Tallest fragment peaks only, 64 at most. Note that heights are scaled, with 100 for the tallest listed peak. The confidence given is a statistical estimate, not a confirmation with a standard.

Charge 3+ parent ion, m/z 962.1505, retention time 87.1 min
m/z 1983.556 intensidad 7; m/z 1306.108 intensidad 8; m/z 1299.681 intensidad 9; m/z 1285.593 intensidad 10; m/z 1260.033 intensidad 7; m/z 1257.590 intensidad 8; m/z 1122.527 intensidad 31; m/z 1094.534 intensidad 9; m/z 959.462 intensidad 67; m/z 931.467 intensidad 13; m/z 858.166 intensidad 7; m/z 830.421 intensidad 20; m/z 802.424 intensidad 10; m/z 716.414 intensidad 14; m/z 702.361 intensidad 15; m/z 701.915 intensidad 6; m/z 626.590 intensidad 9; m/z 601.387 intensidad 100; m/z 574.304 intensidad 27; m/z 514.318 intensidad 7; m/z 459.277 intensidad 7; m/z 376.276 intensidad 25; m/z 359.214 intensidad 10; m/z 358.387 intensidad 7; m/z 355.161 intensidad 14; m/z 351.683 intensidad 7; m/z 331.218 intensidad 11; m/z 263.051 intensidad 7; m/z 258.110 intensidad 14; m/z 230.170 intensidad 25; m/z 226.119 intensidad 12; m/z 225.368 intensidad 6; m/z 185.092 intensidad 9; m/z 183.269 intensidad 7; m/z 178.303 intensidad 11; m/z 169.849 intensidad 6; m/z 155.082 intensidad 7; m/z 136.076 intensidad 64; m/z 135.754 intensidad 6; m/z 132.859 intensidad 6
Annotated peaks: 376.276 (y1+); 601.387 (y3+); 716.414 (y4+); 331.218 (b1+); 459.277 (b2+); 574.304 (b3+); 702.361 (b4+); 830.421 (b5+); 959.462 (b6+); 1122.527 (b7+); 1285.593 (b8+); 802.424 (a5+); 931.467 (a6+); 1094.534 (a7+); 1257.590 (a8+); 155.082 (internal PG); 226.119 (internal PQ); 258.110 (internal QE); 355.161 (internal PGAE); 136.076 (immonium Y); 230.170 (tag ion)
Best hit: [TMT6plex]-TQDQQEYYVTTPGAEVEDPQK[TMT6plex]
Estimated confidence: 99%
Theoretical neutral mass: 2883.4180 Da | Precursor mass error: +4.0 ppm | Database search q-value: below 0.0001 | Protein match: Ankyrin-2 (Ank2, Q8C8R3) | Position in protein: 3708-3728 | Protein's organism: Mus musculus | Measured neutral mass: 2883.430 Da | Residues the ladder does not order: V9-E17, P19-Q20

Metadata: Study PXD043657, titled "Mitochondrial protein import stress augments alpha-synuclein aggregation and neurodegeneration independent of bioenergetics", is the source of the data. Sample: Mus musculus. Sample conditions: material: spinal cord, Triton X-100 insoluble fraction; extract: 0.5% Triton X-100 insoluble fraction. Digestion was done with trypsin. Source instrument: Orbitrap Fusion Lumos.